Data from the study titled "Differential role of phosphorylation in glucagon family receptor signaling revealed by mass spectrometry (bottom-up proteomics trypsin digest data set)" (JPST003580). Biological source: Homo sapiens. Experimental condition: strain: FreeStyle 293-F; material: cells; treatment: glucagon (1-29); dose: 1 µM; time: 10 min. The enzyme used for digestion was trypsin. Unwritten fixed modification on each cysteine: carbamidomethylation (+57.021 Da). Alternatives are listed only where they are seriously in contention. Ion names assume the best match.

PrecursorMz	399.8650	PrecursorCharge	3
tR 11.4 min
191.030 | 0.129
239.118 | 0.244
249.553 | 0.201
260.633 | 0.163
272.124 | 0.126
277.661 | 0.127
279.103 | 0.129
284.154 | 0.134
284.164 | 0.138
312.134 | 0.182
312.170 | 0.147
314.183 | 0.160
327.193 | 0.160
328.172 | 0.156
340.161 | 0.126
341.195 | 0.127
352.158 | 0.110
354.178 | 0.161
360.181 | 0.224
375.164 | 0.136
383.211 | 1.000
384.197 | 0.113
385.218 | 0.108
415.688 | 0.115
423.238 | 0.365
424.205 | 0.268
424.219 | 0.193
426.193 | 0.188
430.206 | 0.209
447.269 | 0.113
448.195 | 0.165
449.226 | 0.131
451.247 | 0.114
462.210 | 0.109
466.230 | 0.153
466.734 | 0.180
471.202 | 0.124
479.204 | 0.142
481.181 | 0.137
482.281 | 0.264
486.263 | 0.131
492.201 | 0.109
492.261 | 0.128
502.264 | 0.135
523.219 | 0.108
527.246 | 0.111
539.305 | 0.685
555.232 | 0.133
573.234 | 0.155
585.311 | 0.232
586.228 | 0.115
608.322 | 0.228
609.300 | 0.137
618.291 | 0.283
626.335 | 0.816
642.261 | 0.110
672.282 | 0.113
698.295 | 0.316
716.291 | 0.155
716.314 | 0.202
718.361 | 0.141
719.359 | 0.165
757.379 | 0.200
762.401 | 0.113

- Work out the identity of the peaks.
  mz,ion
383.21,y(3)
482.28,y(4)
539.31,y(5)
626.34,y(6)
757.38,y(7)
239.12,b(2)
340.16,b(3)
716.31,b(7)
608.32,y(6)-H2O
609.30,y(6)-NH3
698.30,b(7)-H2O
312.17,a(3)
471.20,internal HTTM

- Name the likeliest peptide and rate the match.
  THTTMSGVAHR
Est. probability: 0.99
Alternatives: none